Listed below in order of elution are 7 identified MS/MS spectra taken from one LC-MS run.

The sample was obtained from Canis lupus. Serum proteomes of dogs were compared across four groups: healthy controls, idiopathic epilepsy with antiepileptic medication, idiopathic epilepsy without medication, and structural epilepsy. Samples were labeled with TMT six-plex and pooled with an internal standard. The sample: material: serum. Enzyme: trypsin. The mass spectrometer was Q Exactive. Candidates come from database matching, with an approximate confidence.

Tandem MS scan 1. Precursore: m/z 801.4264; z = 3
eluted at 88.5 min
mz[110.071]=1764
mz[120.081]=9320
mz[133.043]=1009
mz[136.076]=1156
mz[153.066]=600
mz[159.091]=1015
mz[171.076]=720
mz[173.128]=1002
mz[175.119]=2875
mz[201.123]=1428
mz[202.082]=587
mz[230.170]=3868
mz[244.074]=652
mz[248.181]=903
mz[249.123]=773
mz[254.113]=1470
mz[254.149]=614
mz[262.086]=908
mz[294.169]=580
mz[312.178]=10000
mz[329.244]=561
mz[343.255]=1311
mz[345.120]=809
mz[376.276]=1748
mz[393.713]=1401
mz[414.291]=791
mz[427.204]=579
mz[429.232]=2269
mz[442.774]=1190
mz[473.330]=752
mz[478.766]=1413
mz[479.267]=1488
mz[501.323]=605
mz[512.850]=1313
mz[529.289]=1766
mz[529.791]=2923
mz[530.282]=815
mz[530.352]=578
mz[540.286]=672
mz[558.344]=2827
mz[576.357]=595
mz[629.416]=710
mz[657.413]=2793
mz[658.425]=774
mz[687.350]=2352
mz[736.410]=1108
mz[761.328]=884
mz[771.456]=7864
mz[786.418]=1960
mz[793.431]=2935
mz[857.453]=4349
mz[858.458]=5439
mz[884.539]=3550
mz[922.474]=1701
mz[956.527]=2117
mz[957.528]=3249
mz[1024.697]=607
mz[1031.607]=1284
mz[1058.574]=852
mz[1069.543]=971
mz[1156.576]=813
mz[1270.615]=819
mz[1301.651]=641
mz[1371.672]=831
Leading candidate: (+229.16)-LASGVNLFTNSFEGPVLDHR [almost certain]
Mods: a TMT 6/10/11-plex tag on the N-terminus | Molecular formula: C105[13C]4H169N28[15N]O32 | Error: -0.8 ppm | Explained intensity: 55% | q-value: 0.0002
Annotation:
mz[110.071]=1764 "Imm-H"
mz[120.081]=9320 "Imm-F"
mz[133.043]=1009 "?"
mz[136.076]=1156 "?"
mz[153.066]=600 "?"
mz[159.091]=1015 "?"
mz[171.076]=720 "?"
mz[173.128]=1002 "?"
mz[175.119]=2875 "y(1)"
mz[201.123]=1428 "?"
mz[202.082]=587 "int(NS)"
mz[230.170]=3868 "whole tag"
mz[244.074]=652 "?"
mz[248.181]=903 "?"
mz[249.123]=773 "int(FT)"
mz[254.113]=1470 "?"
mz[254.149]=614 "int(GPV)"
mz[262.086]=908 "?"
mz[294.169]=580 "y(2)-H2O"
mz[312.178]=10000 "y(2)"
mz[329.244]=561 "?"
mz[343.255]=1311 "b(1)"
mz[345.120]=809 "?"
mz[376.276]=1748 "?"
mz[393.713]=1401 "?"
mz[414.291]=791 "b(2)"
mz[427.204]=579 "y(3)"
mz[429.232]=2269 "?"
mz[442.774]=1190 "?"
mz[473.330]=752 "a(3)"
mz[478.766]=1413 "?"
mz[479.267]=1488 "?"
mz[501.323]=605 "b(3)"
mz[512.850]=1313 "?"
mz[529.289]=1766 "?"
mz[529.791]=2923 "?"
mz[530.282]=815 "?"
mz[530.352]=578 "a(4)"
mz[540.286]=672 "y(4)"
mz[558.344]=2827 "b(4)"
mz[576.357]=595 "?"
mz[629.416]=710 "a(5)"
mz[657.413]=2793 "b(5)"
mz[658.425]=774 "?"
mz[687.350]=2352 "?"
mz[736.410]=1108 "y(6)"
mz[761.328]=884 "?"
mz[771.456]=7864 "b(6)"
mz[786.418]=1960 "?"
mz[793.431]=2935 "y(7)"
mz[857.453]=4349 "?"
mz[858.458]=5439 "?"
mz[884.539]=3550 "b(7)"
mz[922.474]=1701 "y(8)"
mz[956.527]=2117 "?"
mz[957.528]=3249 "?"
mz[1024.697]=607 "?"
mz[1031.607]=1284 "b(8)"
mz[1058.574]=852 "?"
mz[1069.543]=971 "y(9)"
mz[1156.576]=813 "y(10)"
mz[1270.615]=819 "y(11)"
mz[1301.651]=641 "?"
mz[1371.672]=831 "y(12)"

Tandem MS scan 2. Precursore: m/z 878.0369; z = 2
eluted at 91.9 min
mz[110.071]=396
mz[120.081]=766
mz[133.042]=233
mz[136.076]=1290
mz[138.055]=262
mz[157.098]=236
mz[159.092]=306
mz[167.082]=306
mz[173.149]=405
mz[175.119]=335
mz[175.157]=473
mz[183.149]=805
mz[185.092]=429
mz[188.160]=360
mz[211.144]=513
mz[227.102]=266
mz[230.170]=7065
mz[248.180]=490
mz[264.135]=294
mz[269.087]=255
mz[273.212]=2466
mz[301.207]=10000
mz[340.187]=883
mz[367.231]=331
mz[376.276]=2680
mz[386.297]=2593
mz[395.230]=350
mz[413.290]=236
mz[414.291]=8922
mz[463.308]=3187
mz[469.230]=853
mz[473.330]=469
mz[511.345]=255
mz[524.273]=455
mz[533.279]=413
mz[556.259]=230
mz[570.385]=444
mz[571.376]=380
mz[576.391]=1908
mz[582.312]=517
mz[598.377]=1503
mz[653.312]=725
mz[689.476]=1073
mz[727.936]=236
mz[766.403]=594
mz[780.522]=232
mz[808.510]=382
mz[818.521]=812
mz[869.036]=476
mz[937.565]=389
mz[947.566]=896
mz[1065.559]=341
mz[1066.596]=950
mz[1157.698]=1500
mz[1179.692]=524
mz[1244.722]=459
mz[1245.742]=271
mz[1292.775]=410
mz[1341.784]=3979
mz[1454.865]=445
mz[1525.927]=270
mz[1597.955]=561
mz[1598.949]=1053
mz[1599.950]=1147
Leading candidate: (+229.16)-ALPSPIEEIISK(+229.16) [almost certain]
Mods: a TMT 6/10/11-plex tag on the N-terminus and a TMT 6/10/11-plex tag on K12 | Molecular formula: C75[13C]8H141N15[15N]2O23 | Error: -0.2 ppm | Explained intensity: 82% | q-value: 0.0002
Annotation:
mz[110.071]=396 "?"
mz[120.081]=766 "?"
mz[133.042]=233 "?"
mz[136.076]=1290 "?"
mz[138.055]=262 "?"
mz[157.098]=236 "int(PS-CO)"
mz[159.092]=306 "?"
mz[167.082]=306 "int(PS-H2O)"
mz[173.149]=405 "?"
mz[175.119]=335 "?"
mz[175.157]=473 "?"
mz[183.149]=805 "int(LP-CO)"
mz[185.092]=429 "int(PS)"
mz[188.160]=360 "?"
mz[211.144]=513 "int(LP)"
mz[227.102]=266 "?"
mz[230.170]=7065 "whole tag"
mz[248.180]=490 "?"
mz[264.135]=294 "?"
mz[269.087]=255 "?"
mz[273.212]=2466 "a(1)"
mz[301.207]=10000 "b(1)"
mz[340.187]=883 "int(PIE)"
mz[367.231]=331 "?"
mz[376.276]=2680 "y(1)"
mz[386.297]=2593 "a(2)"
mz[395.230]=350 "int(LPSP)"
mz[413.290]=236 "?"
mz[414.291]=8922 "b(2)"
mz[463.308]=3187 "y(2)"
mz[469.230]=853 "int(PIEE)"
mz[473.330]=469 "?"
mz[511.345]=255 "b(3)"
mz[524.273]=455 "int(PSPIE)"
mz[533.279]=413 "?"
mz[556.259]=230 "?"
mz[570.385]=444 "a(4)"
mz[571.376]=380 "?"
mz[576.391]=1908 "y(3)"
mz[582.312]=517 "int(PIEEI)"
mz[598.377]=1503 "b(4)"
mz[653.312]=725 "int(PSPIEE)"
mz[689.476]=1073 "y(4)"
mz[727.936]=236 "y(11)^2"
mz[766.403]=594 "?"
mz[780.522]=232 "a(6)"
mz[808.510]=382 "b(6)"
mz[818.521]=812 "y(5)"
mz[869.036]=476 "parent-H2O^2"
mz[937.565]=389 "?"
mz[947.566]=896 "y(6)"
mz[1065.559]=341 "?"
mz[1066.596]=950 "b(8)"
mz[1157.698]=1500 "y(8)"
mz[1179.692]=524 "b(9)"
mz[1244.722]=459 "y(9)"
mz[1245.742]=271 "?"
mz[1292.775]=410 "b(10)"
mz[1341.784]=3979 "y(10)"
mz[1454.865]=445 "y(11)"
mz[1525.927]=270 "?"
mz[1597.955]=561 "?"
mz[1598.949]=1053 "?"
mz[1599.950]=1147 "?"

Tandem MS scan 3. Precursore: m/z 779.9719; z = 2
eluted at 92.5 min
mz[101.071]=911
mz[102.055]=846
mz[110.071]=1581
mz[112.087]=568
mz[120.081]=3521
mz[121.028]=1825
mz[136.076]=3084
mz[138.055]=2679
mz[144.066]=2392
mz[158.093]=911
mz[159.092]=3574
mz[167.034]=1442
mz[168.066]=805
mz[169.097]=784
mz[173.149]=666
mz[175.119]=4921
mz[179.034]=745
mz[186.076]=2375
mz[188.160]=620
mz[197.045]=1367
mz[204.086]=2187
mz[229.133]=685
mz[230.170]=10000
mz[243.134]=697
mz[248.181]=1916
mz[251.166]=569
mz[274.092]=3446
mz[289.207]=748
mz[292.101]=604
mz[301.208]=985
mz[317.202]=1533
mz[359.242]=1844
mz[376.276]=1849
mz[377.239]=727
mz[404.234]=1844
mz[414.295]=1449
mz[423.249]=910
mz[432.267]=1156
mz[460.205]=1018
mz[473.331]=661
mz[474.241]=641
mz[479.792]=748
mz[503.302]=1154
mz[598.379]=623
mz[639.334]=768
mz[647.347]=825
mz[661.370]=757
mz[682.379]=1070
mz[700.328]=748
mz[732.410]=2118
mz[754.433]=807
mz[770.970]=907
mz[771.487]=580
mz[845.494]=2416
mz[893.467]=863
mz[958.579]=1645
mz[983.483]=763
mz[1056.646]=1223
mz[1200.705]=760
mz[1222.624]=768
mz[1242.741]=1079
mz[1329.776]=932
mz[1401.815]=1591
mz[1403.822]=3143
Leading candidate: (+229.16)-SSVGTALLLELAR [almost certain]
Mods: a TMT 6/10/11-plex tag on the N-terminus | Molecular formula: C66[13C]4H124N17[15N]O21 | Error: -0.0 ppm | Explained intensity: 37% | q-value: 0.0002
Annotation:
mz[101.071]=911 "?"
mz[102.055]=846 "Imm-E"
mz[110.071]=1581 "?"
mz[112.087]=568 "Imm-R-NH3"
mz[120.081]=3521 "?"
mz[121.028]=1825 "?"
mz[136.076]=3084 "?"
mz[138.055]=2679 "?"
mz[144.066]=2392 "?"
mz[158.093]=911 "y(1)-NH3"
mz[159.092]=3574 "?"
mz[167.034]=1442 "?"
mz[168.066]=805 "?"
mz[169.097]=784 "?"
mz[173.149]=666 "?"
mz[175.119]=4921 "y(1)"
mz[179.034]=745 "?"
mz[186.076]=2375 "?"
mz[188.160]=620 "?"
mz[197.045]=1367 "?"
mz[204.086]=2187 "?"
mz[229.133]=685 "y(2)-NH3"
mz[230.170]=10000 "whole tag"
mz[243.134]=697 "?"
mz[248.181]=1916 "?"
mz[251.166]=569 "?"
mz[274.092]=3446 "?"
mz[289.207]=748 "a(1)"
mz[292.101]=604 "?"
mz[301.208]=985 "?"
mz[317.202]=1533 "b(1)"
mz[359.242]=1844 "y(3)"
mz[376.276]=1849 "?"
mz[377.239]=727 "?"
mz[404.234]=1844 "b(2)"
mz[414.295]=1449 "?"
mz[423.249]=910 "?"
mz[432.267]=1156 "?"
mz[460.205]=1018 "?"
mz[473.331]=661 "?"
mz[474.241]=641 "?"
mz[479.792]=748 "?"
mz[503.302]=1154 "b(3)"
mz[598.379]=623 "?"
mz[639.334]=768 "?"
mz[647.347]=825 "?"
mz[661.370]=757 "b(5)"
mz[682.379]=1070 "?"
mz[700.328]=748 "?"
mz[732.410]=2118 "b(6)"
mz[754.433]=807 "?"
mz[770.970]=907 "parent-H2O^2"
mz[771.487]=580 "?"
mz[845.494]=2416 "b(7)"
mz[893.467]=863 "?"
mz[958.579]=1645 "b(8)"
mz[983.483]=763 "?"
mz[1056.646]=1223 "y(10)"
mz[1200.705]=760 "b(10)"
mz[1222.624]=768 "?"
mz[1242.741]=1079 "y(12)"
mz[1329.776]=932 "?"
mz[1401.815]=1591 "?"
mz[1403.822]=3143 "?"

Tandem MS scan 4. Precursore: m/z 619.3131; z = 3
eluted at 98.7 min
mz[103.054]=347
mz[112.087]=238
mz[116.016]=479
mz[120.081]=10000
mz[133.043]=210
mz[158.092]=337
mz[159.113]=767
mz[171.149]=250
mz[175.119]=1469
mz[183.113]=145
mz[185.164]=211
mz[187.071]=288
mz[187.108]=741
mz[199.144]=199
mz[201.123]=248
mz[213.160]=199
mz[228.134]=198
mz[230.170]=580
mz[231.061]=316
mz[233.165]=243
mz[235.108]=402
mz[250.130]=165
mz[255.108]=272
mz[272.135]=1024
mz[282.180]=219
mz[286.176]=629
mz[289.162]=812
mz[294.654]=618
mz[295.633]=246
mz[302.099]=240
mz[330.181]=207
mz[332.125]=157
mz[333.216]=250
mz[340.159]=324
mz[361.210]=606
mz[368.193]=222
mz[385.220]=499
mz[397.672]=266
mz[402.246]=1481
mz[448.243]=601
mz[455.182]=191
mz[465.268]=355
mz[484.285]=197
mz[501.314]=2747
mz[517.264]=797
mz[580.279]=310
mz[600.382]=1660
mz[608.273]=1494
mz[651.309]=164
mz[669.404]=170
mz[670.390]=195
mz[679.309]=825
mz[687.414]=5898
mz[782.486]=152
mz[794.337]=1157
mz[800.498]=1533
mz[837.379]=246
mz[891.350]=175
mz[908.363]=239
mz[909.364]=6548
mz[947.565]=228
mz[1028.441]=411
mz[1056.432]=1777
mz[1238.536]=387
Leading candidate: (+229.16)-MSC(+57.02)ADDFLSVVLNR [almost certain]
Mods: a TMT 6/10/11-plex tag on the N-terminus and carbamidomethylation on C3 | Molecular formula: C76[13C]4H131N20[15N]O25S2 | Error: +0.2 ppm | Explained intensity: 89% | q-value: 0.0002
Annotation:
mz[103.054]=347 "?"
mz[112.087]=238 "Imm-R-NH3"
mz[116.016]=479 "?"
mz[120.081]=10000 "Imm-F"
mz[133.043]=210 "Imm-C(cam)"
mz[158.092]=337 "y(1)-NH3"
mz[159.113]=767 "int(SV-CO)"
mz[171.149]=250 "int(VV-CO)"
mz[175.119]=1469 "y(1)"
mz[183.113]=145 "int(LS-H2O)"
mz[185.164]=211 "int(VL-CO)"
mz[187.071]=288 "int(AD)"
mz[187.108]=741 "int(SV)"
mz[199.144]=199 "int(VV)"
mz[201.123]=248 "int(LS)"
mz[213.160]=199 "int(VL)"
mz[228.134]=198 "int(LN)"
mz[230.170]=580 "whole tag"
mz[231.061]=316 "int(DD)"
mz[233.165]=243 "?"
mz[235.108]=402 "?"
mz[250.130]=165 "?"
mz[255.108]=272 "?"
mz[272.135]=1024 "y(2)-NH3"
mz[282.180]=219 "?"
mz[286.176]=629 "int(SVV)"
mz[289.162]=812 "y(2)"
mz[294.654]=618 "?"
mz[295.633]=246 "?"
mz[302.099]=240 "int(ADD)"
mz[330.181]=207 "?"
mz[332.125]=157 "?"
mz[333.216]=250 "a(1)"
mz[340.159]=324 "?"
mz[361.210]=606 "b(1)"
mz[368.193]=222 "?"
mz[385.220]=499 "y(3)-NH3"
mz[397.672]=266 "?"
mz[402.246]=1481 "y(3)"
mz[448.243]=601 "b(2)"
mz[455.182]=191 "?"
mz[465.268]=355 "?"
mz[484.285]=197 "y(4)-NH3"
mz[501.314]=2747 "y(4)"
mz[517.264]=797 "?"
mz[580.279]=310 "a(3)"
mz[600.382]=1660 "y(5)"
mz[608.273]=1494 "b(3)"
mz[651.309]=164 "?"
mz[669.404]=170 "y(6)-H2O"
mz[670.390]=195 "y(6)-NH3"
mz[679.309]=825 "b(4)"
mz[687.414]=5898 "y(6)"
mz[782.486]=152 "y(7)-H2O"
mz[794.337]=1157 "b(5)"
mz[800.498]=1533 "y(7)"
mz[837.379]=246 "?"
mz[891.350]=175 "b(6)-H2O"
mz[908.363]=239 "?"
mz[909.364]=6548 "b(6)"
mz[947.565]=228 "y(8)"
mz[1028.441]=411 "a(7)"
mz[1056.432]=1777 "b(7)"
mz[1238.536]=387 "b(9)-H2O"

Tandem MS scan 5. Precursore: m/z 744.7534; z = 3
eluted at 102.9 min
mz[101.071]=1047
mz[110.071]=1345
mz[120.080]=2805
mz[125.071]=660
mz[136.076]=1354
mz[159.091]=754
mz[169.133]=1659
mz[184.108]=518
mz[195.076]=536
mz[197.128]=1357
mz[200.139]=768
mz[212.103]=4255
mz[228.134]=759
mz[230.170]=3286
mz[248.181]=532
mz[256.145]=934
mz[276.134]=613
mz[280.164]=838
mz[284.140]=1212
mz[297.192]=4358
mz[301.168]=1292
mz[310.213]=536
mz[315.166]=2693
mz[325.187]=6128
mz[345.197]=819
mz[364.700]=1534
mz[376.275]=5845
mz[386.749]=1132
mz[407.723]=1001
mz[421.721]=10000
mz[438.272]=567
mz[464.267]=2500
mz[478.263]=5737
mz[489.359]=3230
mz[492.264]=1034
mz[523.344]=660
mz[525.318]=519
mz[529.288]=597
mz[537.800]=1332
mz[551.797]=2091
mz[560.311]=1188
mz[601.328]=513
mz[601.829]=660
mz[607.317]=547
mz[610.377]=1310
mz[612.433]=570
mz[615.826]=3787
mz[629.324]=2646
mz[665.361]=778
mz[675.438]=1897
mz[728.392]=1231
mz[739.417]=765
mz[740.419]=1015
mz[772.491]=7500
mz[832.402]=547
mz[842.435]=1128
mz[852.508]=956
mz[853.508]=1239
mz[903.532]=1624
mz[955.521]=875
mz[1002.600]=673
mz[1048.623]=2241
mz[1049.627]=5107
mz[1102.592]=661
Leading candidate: (+229.16)-DFHVNLFQVMPWLK(+229.16) [almost certain]
Mods: a TMT 6/10/11-plex tag on the N-terminus and a TMT 6/10/11-plex tag on K14 | Molecular formula: C102[13C]8H164N22[15N]2O23S | Error: +2.4 ppm | Explained intensity: 63% | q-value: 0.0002
Annotation:
mz[101.071]=1047 "Imm-Q"
mz[110.071]=1345 "Imm-H"
mz[120.080]=2805 "Imm-F"
mz[125.071]=660 "?"
mz[136.076]=1354 "?"
mz[159.091]=754 "Imm-W"
mz[169.133]=1659 "?"
mz[184.108]=518 "?"
mz[195.076]=536 "?"
mz[197.128]=1357 "?"
mz[200.139]=768 "int(NL-CO)"
mz[212.103]=4255 "?"
mz[228.134]=759 "int(NL)"
mz[230.170]=3286 "whole tag"
mz[248.181]=532 "?"
mz[256.145]=934 "int(PW-CO)"
mz[276.134]=613 "int(FQ)"
mz[280.164]=838 "?"
mz[284.140]=1212 "int(PW)"
mz[297.192]=4358 "?"
mz[301.168]=1292 "?"
mz[310.213]=536 "?"
mz[315.166]=2693 "b(3)^2"
mz[325.187]=6128 "?"
mz[345.197]=819 "b(1)"
mz[364.700]=1534 "b(4)^2"
mz[376.275]=5845 "y(1)"
mz[386.749]=1132 "y(4)^2"
mz[407.723]=1001 "?"
mz[421.721]=10000 "b(5)^2"
mz[438.272]=567 "?"
mz[464.267]=2500 "a(2)"
mz[478.263]=5737 "b(6)^2"
mz[489.359]=3230 "y(2)"
mz[492.264]=1034 "b(2)"
mz[523.344]=660 "?"
mz[525.318]=519 "?"
mz[529.288]=597 "?"
mz[537.800]=1332 "?"
mz[551.797]=2091 "b(7)^2"
mz[560.311]=1188 "?"
mz[601.328]=513 "a(3)"
mz[601.829]=660 "?"
mz[607.317]=547 "b(8)-NH3^2"
mz[610.377]=1310 "?"
mz[612.433]=570 "?"
mz[615.826]=3787 "b(8)^2"
mz[629.324]=2646 "b(3)"
mz[665.361]=778 "b(9)^2"
mz[675.438]=1897 "y(3)"
mz[728.392]=1231 "b(4)"
mz[739.417]=765 "?"
mz[740.419]=1015 "?"
mz[772.491]=7500 "y(4)"
mz[832.402]=547 "?"
mz[842.435]=1128 "b(5)"
mz[852.508]=956 "?"
mz[853.508]=1239 "?"
mz[903.532]=1624 "y(5)"
mz[955.521]=875 "b(6)"
mz[1002.600]=673 "y(6)"
mz[1048.623]=2241 "?"
mz[1049.627]=5107 "?"
mz[1102.592]=661 "b(7)"

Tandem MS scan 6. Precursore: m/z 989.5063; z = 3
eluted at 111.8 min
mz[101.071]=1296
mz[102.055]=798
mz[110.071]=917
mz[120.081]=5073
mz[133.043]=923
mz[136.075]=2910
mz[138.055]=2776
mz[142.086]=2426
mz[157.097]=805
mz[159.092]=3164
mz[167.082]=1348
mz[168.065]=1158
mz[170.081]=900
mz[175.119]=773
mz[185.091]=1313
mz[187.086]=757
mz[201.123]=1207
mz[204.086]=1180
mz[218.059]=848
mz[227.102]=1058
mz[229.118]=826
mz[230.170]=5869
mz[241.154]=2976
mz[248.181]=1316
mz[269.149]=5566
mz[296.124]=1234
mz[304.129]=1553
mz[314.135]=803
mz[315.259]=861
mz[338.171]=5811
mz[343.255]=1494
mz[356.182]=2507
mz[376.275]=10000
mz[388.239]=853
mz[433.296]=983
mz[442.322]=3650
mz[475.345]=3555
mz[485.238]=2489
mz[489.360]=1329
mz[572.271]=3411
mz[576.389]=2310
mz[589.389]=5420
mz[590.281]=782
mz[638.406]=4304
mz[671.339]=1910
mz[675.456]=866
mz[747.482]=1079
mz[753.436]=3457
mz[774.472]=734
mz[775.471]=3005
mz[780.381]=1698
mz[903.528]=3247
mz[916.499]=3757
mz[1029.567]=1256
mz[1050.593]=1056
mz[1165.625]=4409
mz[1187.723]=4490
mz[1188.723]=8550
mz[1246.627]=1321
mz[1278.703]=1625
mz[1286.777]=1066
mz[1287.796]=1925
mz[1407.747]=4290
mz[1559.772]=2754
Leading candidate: (+229.16)-LVFWQFDLEPSEGC(+57.02)LYDYVK(+229.16) [almost certain]
Mods: a TMT 6/10/11-plex tag on the N-terminus, carbamidomethylation on C14 and a TMT 6/10/11-plex tag on K20 | Molecular formula: C135[13C]8H206N26[15N]2O38S | Error: -0.2 ppm | Explained intensity: 59% | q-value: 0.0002
Annotation:
mz[101.071]=1296 "Imm-Q"
mz[102.055]=798 "Imm-E"
mz[110.071]=917 "?"
mz[120.081]=5073 "Imm-F"
mz[133.043]=923 "Imm-C(cam)"
mz[136.075]=2910 "Imm-Y"
mz[138.055]=2776 "?"
mz[142.086]=2426 "?"
mz[157.097]=805 "int(PS-CO)"
mz[159.092]=3164 "Imm-W"
mz[167.082]=1348 "int(PS-H2O)"
mz[168.065]=1158 "?"
mz[170.081]=900 "?"
mz[175.119]=773 "?"
mz[185.091]=1313 "int(PS)"
mz[187.086]=757 "?"
mz[201.123]=1207 "int(DL-CO)"
mz[204.086]=1180 "?"
mz[218.059]=848 "int(GC(+57.02))"
mz[227.102]=1058 "int(EP)"
mz[229.118]=826 "int(DL)"
mz[230.170]=5869 "whole tag"
mz[241.154]=2976 "?"
mz[248.181]=1316 "?"
mz[269.149]=5566 "?"
mz[296.124]=1234 "int(EPS-H2O)"
mz[304.129]=1553 "?"
mz[314.135]=803 "int(EPS)"
mz[315.259]=861 "a(1)"
mz[338.171]=5811 "?"
mz[343.255]=1494 "b(1)"
mz[356.182]=2507 "?"
mz[376.275]=10000 "y(1)"
mz[388.239]=853 "?"
mz[433.296]=983 "?"
mz[442.322]=3650 "b(2)"
mz[475.345]=3555 "y(2)"
mz[485.238]=2489 "?"
mz[489.360]=1329 "?"
mz[572.271]=3411 "?"
mz[576.389]=2310 "?"
mz[589.389]=5420 "b(3)"
mz[590.281]=782 "?"
mz[638.406]=4304 "y(3)"
mz[671.339]=1910 "?"
mz[675.456]=866 "?"
mz[747.482]=1079 "?"
mz[753.436]=3457 "y(4)"
mz[774.472]=734 "?"
mz[775.471]=3005 "b(4)"
mz[780.381]=1698 "y(11)^2"
mz[903.528]=3247 "b(5)"
mz[916.499]=3757 "y(5)"
mz[1029.567]=1256 "y(6)"
mz[1050.593]=1056 "b(6)"
mz[1165.625]=4409 "b(7)"
mz[1187.723]=4490 "?"
mz[1188.723]=8550 "?"
mz[1246.627]=1321 "y(8)"
mz[1278.703]=1625 "b(8)"
mz[1286.777]=1066 "?"
mz[1287.796]=1925 "?"
mz[1407.747]=4290 "b(9)"
mz[1559.772]=2754 "y(11)"

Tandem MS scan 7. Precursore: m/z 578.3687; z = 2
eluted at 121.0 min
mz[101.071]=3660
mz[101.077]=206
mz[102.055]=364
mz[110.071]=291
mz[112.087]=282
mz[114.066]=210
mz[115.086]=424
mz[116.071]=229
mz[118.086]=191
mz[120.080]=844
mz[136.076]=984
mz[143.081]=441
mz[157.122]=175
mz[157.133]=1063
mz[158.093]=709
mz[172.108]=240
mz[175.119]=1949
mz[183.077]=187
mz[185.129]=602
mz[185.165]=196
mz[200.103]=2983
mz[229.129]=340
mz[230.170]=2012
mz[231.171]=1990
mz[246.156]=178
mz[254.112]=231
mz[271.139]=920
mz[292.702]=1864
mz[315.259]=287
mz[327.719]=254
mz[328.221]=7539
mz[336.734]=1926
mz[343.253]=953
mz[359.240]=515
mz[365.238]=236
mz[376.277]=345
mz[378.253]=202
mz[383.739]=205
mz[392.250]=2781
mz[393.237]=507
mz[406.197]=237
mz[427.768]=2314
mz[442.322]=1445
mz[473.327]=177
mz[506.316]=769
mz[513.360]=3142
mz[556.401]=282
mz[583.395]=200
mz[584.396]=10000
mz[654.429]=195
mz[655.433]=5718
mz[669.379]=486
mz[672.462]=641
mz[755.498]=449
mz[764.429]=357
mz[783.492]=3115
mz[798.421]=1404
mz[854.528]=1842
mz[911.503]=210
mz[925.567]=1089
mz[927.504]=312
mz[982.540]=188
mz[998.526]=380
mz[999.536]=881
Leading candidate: (+229.16)-LVAAAQAALV [almost certain]
Mods: a TMT 6/10/11-plex tag on the N-terminus | Molecular formula: C50[13C]4H95N12[15N]O14 | Error: +0.2 ppm | Explained intensity: 49% | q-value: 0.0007
Annotation:
mz[101.071]=3660 "Imm-Q"
mz[101.077]=206 "?"
mz[102.055]=364 "?"
mz[110.071]=291 "?"
mz[112.087]=282 "?"
mz[114.066]=210 "?"
mz[115.086]=424 "?"
mz[116.071]=229 "?"
mz[118.086]=191 "y(1)"
mz[120.080]=844 "?"
mz[136.076]=984 "?"
mz[143.081]=441 "?"
mz[157.122]=175 "?"
mz[157.133]=1063 "?"
mz[158.093]=709 "?"
mz[172.108]=240 "?"
mz[175.119]=1949 "?"
mz[183.077]=187 "?"
mz[185.129]=602 "?"
mz[185.165]=196 "?"
mz[200.103]=2983 "?"
mz[229.129]=340 "?"
mz[230.170]=2012 "whole tag"
mz[231.171]=1990 "y(2)"
mz[246.156]=178 "?"
mz[254.112]=231 "?"
mz[271.139]=920 "int(AAQ)"
mz[292.702]=1864 "?"
mz[315.259]=287 "a(1)"
mz[327.719]=254 "?"
mz[328.221]=7539 "?"
mz[336.734]=1926 "?"
mz[343.253]=953 "b(1)"
mz[359.240]=515 "?"
mz[365.238]=236 "?"
mz[376.277]=345 "?"
mz[378.253]=202 "?"
mz[383.739]=205 "?"
mz[392.250]=2781 "?"
mz[393.237]=507 "?"
mz[406.197]=237 "?"
mz[427.768]=2314 "?"
mz[442.322]=1445 "b(2)"
mz[473.327]=177 "?"
mz[506.316]=769 "?"
mz[513.360]=3142 "b(3)"
mz[556.401]=282 "a(4)"
mz[583.395]=200 "?"
mz[584.396]=10000 "b(4)"
mz[654.429]=195 "?"
mz[655.433]=5718 "b(5)"
mz[669.379]=486 "?"
mz[672.462]=641 "?"
mz[755.498]=449 "a(6)"
mz[764.429]=357 "?"
mz[783.492]=3115 "b(6)"
mz[798.421]=1404 "?"
mz[854.528]=1842 "b(7)"
mz[911.503]=210 "?"
mz[925.567]=1089 "b(8)"
mz[927.504]=312 "?"
mz[982.540]=188 "?"
mz[998.526]=380 "?"
mz[999.536]=881 "?"